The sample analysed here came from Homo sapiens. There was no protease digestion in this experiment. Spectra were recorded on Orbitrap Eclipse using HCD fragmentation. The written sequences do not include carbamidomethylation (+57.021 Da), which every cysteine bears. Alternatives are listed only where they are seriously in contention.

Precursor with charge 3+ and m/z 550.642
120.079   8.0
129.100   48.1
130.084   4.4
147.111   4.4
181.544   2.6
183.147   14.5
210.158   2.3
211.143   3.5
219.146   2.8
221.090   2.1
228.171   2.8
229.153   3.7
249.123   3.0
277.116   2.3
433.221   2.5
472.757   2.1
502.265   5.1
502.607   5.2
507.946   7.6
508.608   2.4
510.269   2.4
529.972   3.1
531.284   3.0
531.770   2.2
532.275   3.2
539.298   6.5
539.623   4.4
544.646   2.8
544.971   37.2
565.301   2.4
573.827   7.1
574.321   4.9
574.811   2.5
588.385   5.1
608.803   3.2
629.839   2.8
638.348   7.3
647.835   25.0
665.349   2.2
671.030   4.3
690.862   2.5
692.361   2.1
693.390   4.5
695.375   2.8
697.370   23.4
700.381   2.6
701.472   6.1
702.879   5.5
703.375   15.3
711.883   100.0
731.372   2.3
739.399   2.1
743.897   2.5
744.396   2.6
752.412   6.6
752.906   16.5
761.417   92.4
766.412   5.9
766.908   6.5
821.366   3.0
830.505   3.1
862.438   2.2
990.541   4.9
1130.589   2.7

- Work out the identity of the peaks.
  imm(F) = 120.079, y1 = 147.111, b2-H2O = 210.158, b2-NH3 = 211.143, b2 = 228.171, internal FER = 433.221, y12 3+ = 507.946, b8 2+ = 531.770, precursor-H2O 3+ = 544.646, precursor-NH3 3+ = 544.971, y9 2+ = 573.827, y5 = 588.385, y10-NH3 2+ = 629.839, y10 2+ = 638.348, y6 = 701.472, y11-H2O 2+ = 702.879, y11-NH3 2+ = 703.375, y11 2+ = 711.883, b12-NH3 2+ = 743.897, b12-NH3 2+ 13C = 744.396, b12 2+ = 752.412, y12-NH3 2+ = 752.906, y12 2+ = 761.417, y7 = 830.505, y8 = 990.541

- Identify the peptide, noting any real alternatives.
  1. KVFERCELARTLK (confidence 99%)